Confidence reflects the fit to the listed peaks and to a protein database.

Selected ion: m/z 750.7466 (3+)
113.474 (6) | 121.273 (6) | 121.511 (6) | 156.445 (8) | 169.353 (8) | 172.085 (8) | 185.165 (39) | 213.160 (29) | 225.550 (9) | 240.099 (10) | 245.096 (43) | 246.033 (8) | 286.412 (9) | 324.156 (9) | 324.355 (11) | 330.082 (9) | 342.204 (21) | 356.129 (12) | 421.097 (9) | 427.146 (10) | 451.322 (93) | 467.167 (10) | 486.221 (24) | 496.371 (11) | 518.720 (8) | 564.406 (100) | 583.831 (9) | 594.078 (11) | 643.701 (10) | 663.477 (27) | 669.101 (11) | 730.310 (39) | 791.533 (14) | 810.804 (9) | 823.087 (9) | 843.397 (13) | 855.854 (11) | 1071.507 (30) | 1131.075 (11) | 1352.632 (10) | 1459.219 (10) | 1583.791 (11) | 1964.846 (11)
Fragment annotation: y1 +K[TMTpro] (451.322) | y2 +L (564.406) | y3 +V (663.477) | y5 +GA (791.533) | b2 +VL (213.160) | b3 +E (342.204) | b10 (1071.507) | a2 (185.165) | internal-PM[Oxidation] (245.096) | internal-PSTAE (486.221)
Candidate: VLEPM[Oxidation]PSTAEISTSGAVLK[TMTpro], 90%
Modified residues: oxidation on M5 and a TMTpro tag on K19
Formula: C92[13C]7H169N21[15N]2O33S
Precursor error: +1.3 ppm
Intensity explained: 55%
Bond coverage: 7 of 18
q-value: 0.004
Protein: Contactin-1 (Cntn1, P12960)
Taxon: Mus musculus
Precursor neutral mass: 2249.218 Da
Stretches of unproven order: V1-L2, P4-E10, I11-S14, G15-A16

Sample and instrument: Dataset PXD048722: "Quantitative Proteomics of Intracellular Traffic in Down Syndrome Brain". The biological source of the sample is Mus musculus. Experimental condition: strain: Ts65Dn x B6C3F1 offspring; material: cerebral cortex synaptic fraction; extract: Triton-insoluble synaptic fraction. Protease for the digest: trypsin. Note that the instrument was Orbitrap Fusion.